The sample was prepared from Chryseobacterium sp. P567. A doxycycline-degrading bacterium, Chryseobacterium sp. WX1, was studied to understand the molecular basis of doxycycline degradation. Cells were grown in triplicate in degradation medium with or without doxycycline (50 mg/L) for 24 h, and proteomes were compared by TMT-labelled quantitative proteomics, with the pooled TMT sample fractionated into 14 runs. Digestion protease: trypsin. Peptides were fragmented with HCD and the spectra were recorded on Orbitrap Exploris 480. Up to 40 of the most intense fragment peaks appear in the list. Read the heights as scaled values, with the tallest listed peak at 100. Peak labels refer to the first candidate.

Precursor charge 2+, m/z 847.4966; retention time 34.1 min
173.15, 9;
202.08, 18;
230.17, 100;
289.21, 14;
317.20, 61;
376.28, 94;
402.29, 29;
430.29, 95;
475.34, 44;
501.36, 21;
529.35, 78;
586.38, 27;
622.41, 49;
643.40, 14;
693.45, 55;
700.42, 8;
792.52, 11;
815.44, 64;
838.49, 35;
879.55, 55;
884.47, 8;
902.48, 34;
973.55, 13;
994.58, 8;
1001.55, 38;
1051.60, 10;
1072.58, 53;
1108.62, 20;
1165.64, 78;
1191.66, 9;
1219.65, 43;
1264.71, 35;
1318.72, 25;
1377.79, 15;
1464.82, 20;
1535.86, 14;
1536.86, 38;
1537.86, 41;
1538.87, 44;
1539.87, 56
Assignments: y1 +K(tmt) 376.28; y2 +V 475.34; y3 +F 622.41; y4 +A 693.45; y5 +V 792.52; y6 +S 879.55; y7 +D 994.58; y8 +G 1051.60; y9 +G 1108.62; y10 +G 1165.64; y11 +V 1264.71; y12 +L 1377.79; b1 +(tmt)-S 317.20; b2 +L 430.29; b3 +V 529.35; b4 +G 586.38; b5 +G 643.40; b6 +G 700.42; b7 +D 815.44; b8 +S 902.48; b9 +V 1001.55; b10 +A 1072.58; b11 +F 1219.65; b12 +V 1318.72; b8-H2O 884.47; a1 289.21; a2 402.29; a3 501.36; a9 973.55; a11 1191.66; prec-H2O 2+ 838.49; cleaved tag 230.17
Possible identities:
#1 (tmt)-SLVGGGDSVAFVK(tmt) (0.99)
Mods: a TMT 6/10/11-plex tag on the N-terminus and a TMT 6/10/11-plex tag on K13 | Mass error: -1.8 ppm | Matched intensity: 84% | Backbone bonds with an ion: 12 of 12 | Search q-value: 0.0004 | Precursor neutral mass: 1692.979 Da | Peptide ends: one end was not made by the enzyme | Order not shown by the fragments: none